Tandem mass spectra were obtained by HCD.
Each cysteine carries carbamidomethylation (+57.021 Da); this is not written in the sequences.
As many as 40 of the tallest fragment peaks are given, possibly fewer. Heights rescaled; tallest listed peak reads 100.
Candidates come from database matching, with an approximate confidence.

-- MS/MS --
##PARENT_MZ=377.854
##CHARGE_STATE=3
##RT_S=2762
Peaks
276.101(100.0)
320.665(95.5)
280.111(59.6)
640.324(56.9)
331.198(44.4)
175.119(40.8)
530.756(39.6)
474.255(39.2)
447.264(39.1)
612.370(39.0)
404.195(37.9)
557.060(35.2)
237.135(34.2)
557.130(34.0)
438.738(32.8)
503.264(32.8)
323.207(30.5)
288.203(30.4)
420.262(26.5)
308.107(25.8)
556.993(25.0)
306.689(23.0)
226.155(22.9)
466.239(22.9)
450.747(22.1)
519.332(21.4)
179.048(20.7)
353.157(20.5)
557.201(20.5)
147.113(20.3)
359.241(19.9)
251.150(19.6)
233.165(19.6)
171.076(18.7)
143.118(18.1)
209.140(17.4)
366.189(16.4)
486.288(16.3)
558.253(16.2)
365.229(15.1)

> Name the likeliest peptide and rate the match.
ACFIHVKPC, probability 0.99

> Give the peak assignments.
276.10 y(2); 320.67 y(5)²⁺; 640.32 y(5); 530.76 y(8)²⁺; 404.20 y(3); 503.26 y(4); 179.05 y(1); 558.25 int(CFIH); 365.23 int(HVK)